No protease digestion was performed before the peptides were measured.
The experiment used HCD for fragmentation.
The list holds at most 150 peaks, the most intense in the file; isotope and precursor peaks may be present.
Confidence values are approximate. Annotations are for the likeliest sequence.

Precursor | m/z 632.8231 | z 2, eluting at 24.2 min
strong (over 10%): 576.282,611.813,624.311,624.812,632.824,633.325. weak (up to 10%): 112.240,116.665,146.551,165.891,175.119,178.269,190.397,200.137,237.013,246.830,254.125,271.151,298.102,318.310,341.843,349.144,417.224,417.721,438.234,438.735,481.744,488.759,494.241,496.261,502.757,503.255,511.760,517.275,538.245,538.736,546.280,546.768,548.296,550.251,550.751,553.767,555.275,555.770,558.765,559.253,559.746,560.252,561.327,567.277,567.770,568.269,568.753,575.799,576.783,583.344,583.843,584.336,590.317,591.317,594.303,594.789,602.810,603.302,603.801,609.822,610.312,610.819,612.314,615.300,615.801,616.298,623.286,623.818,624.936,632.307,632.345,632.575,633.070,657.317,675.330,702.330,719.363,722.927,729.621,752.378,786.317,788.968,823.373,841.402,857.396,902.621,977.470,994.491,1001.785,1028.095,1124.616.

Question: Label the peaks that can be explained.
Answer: {"546.280": "y4", "675.330": "y5", "994.491": "y7", "575.799": "y8++", "271.151": "b2", "590.317": "b4", "719.363": "b5", "438.234": "b6++", "502.757": "b7++", "567.277": "b8++", "657.317": "y5-H2O", "977.470": "y7-NH3", "254.125": "b2-NH3", "702.330": "b5-NH3", "494.241": "b7-NH3++", "558.765": "b8-NH3++", "623.818": "precursor-H2O++", "624.311": "precursor-NH3++", "632.824": "precursor++", "438.735": "b6++ 13C", "503.255": "b7++ 13C", "591.317": "b4 13C", "624.812": "precursor-NH3++ 13C", "633.325": "precursor++ 13C"}

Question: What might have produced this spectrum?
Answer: NRYREREEL (0.99)